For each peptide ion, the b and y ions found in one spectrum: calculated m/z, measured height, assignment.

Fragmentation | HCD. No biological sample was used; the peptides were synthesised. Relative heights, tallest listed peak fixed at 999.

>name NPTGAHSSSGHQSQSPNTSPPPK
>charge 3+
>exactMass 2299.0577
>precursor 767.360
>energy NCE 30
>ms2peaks
212.103; 197 (b2)
244.166; 123 (y2)
313.151; 49 (b3)
341.218; 358 (y3)
438.271; 999 (y4)
441.209; 37 (b5)
517.226; 123 (b11^2+)
525.303; 49 (y5)
578.268; 49 (b6)
581.255; 222 (b12^2+)
624.771; 111 (b13^2+)
688.801; 111 (b14^2+)
732.317; 185 (b15^2+)
837.446; 382 (y8)
837.864; 49 (b17^2+)
861.906; 148 (y17^2+)
896.386; 62 (b10)
924.479; 284 (y9)
930.435; 247 (y18^2+)
931.904; 49 (b19^2+)
965.954; 62 (y19^2+)
994.464; 419 (y20^2+)
1033.445; 62 (b11)
1044.988; 185 (y21^2+)
1052.537; 62 (y10)
1139.569; 333 (y11)

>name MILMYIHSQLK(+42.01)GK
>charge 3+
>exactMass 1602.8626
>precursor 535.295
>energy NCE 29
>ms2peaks
147.113; 50 (y1)
204.134; 70 (y2)
245.132; 240 (b2)
358.216; 50 (b3)
374.240; 50 (y3)
420.240; 70 (y7^2+)
476.782; 70 (y8^2+)
558.314; 220 (y9^2+)
615.382; 20 (y5)
623.834; 330 (y10^2+)
680.376; 999 (y11^2+)
702.414; 150 (y6)
736.918; 210 (y12^2+)
839.473; 240 (y7)
952.557; 100 (y8)
1115.621; 60 (y9)

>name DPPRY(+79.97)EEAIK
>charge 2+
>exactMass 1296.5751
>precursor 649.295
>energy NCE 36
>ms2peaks
147.113; 290 (y1)
213.087; 10 (b2)
260.197; 100 (y2)
331.234; 50 (y3)
419.660; 10 (b6^2+)
460.277; 20 (y4)
484.181; 50 (b7^2+)
494.729; 10 (y7^2+)
519.700; 50 (b8^2+)
543.255; 100 (y8^2+)
591.781; 999 (y9^2+)
967.356; 30 (b7)
1038.393; 60 (b8)
1085.503; 40 (y8)
1151.477; 10 (b9)

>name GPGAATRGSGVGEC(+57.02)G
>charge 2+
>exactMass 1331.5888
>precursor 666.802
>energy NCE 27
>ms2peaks
155.081; 80 (b2)
212.103; 100 (b3)
236.070; 999 (y2)
283.140; 180 (b4)
354.177; 110 (b5)
365.113; 60 (y3)
422.134; 210 (y4)
455.225; 20 (b6)
456.238; 30 (b11^2+)
484.749; 30 (b12^2+)
521.202; 40 (y5)
549.270; 200 (b13^2+)
578.224; 70 (y6)
611.326; 100 (b7)
629.286; 250 (b14^2+)
638.291; 90 (y14^2+)
665.256; 20 (y7)
668.347; 30 (b8)
722.277; 40 (y8)
755.379; 130 (b9)
812.401; 90 (b10)
878.378; 60 (y9)
911.469; 539 (b11)
968.491; 140 (b12)
979.426; 170 (y10)
1050.463; 250 (y11)
1097.533; 669 (b13)
1121.500; 40 (y12)
1178.522; 160 (y13)

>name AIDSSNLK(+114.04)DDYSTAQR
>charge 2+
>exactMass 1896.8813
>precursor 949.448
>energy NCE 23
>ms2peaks
175.119; 120 (y1)
300.155; 80 (b3)
303.178; 110 (y2)
374.215; 180 (y3)
387.187; 40 (b4)
475.262; 210 (y4)
562.294; 420 (y5)
588.262; 190 (b6)
701.346; 340 (b7)
712.842; 100 (y11^2+)
725.358; 320 (y6)
756.358; 230 (y12^2+)
799.874; 609 (y13^2+)
840.385; 290 (y7)
857.387; 979 (y14^2+)
913.929; 110 (y15^2+)
943.484; 480 (b8)
955.412; 999 (y8)
1058.511; 150 (b9)
1173.538; 180 (b10)
1197.549; 779 (y9)
1310.634; 240 (y10)
1336.602; 190 (b11)
1423.634; 70 (b12)
1424.676; 220 (y11)
1723.777; 90 (b15)

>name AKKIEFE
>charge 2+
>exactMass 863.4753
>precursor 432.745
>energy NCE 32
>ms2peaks
148.060; 999 (y1)
200.139; 190 (b2)
295.129; 500 (y2)
328.234; 80 (b3)
359.218; 60 (b6^2+)
397.226; 90 (y6^2+)
441.318; 140 (b4)
570.361; 240 (b5)
665.350; 589 (y5)
717.429; 130 (b6)
793.445; 170 (y6)

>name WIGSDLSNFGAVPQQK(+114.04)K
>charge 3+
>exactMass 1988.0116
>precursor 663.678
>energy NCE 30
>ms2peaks
147.113; 90 (y1)
300.171; 70 (b2)
357.192; 20 (b3)
371.714; 340 (y5^2+)
389.251; 80 (y2)
421.248; 30 (y6^2+)
517.309; 50 (y3)
559.251; 20 (b5)
645.368; 40 (y4)
659.349; 20 (y11^2+)
672.335; 30 (b6)
742.421; 999 (y5)
841.489; 110 (y6)
845.431; 40 (y15^2+)
873.410; 60 (b8)
912.526; 60 (y7)
969.548; 140 (y8)
1077.500; 30 (b10)
1116.616; 40 (y9)
1148.537; 50 (b11)
1230.659; 10 (y10)
1317.691; 20 (y11)

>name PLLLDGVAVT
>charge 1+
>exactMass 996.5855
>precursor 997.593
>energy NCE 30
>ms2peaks
211.144; 669 (b2)
324.228; 999 (b3)
437.312; 290 (b4)
552.339; 699 (b5)
609.361; 320 (b6)
708.429; 410 (b7)
779.466; 579 (b8)
878.535; 170 (b9)

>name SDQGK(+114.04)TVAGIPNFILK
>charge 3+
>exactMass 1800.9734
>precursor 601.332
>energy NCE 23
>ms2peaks
147.113; 20 (y1)
203.066; 40 (b2)
331.125; 20 (b3)
366.226; 250 (y6^2+)
415.704; 50 (b7^2+)
422.768; 30 (y7^2+)
451.222; 80 (b8^2+)
479.733; 60 (b9^2+)
486.797; 10 (y9^2+)
536.275; 100 (b10^2+)
630.284; 30 (b5)
731.445; 999 (y6)
736.435; 40 (y13^2+)
800.464; 50 (y14^2+)
830.400; 50 (b7)
901.551; 230 (y8)
958.459; 250 (b9)
972.588; 170 (y9)
1071.543; 80 (b10)

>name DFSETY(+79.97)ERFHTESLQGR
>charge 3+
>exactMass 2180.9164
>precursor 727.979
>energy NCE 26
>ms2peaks
263.103; 170 (b2)
350.135; 60 (b3)
464.236; 10 (y8^2+)
560.315; 50 (y5)
615.821; 40 (y10^2+)
680.342; 70 (y11^2+)
689.358; 10 (y6)
696.766; 60 (b10^2+)
790.405; 80 (y7)
801.857; 220 (y12^2+)
811.812; 30 (b12^2+)
852.380; 480 (y13^2+)
916.902; 170 (y14^2+)
960.418; 999 (y15^2+)
1255.467; 20 (b9)

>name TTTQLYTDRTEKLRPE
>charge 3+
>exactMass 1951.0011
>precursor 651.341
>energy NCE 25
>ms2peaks
148.060; 10 (y1)
203.103; 480 (b2)
245.113; 20 (y2)
304.150; 20 (b3)
321.700; 20 (y5^2+)
432.209; 100 (b4)
514.298; 30 (y4)
514.796; 180 (y8^2+)
545.293; 80 (b5)
572.309; 120 (y9^2+)
591.293; 10 (b10^2+)
622.833; 320 (y10^2+)
642.393; 40 (y5)
704.365; 839 (y11^2+)
708.356; 10 (b6)
760.907; 619 (y12^2+)
824.936; 410 (y13^2+)
854.455; 20 (b14^2+)
875.460; 999 (y14^2+)
925.984; 70 (y15^2+)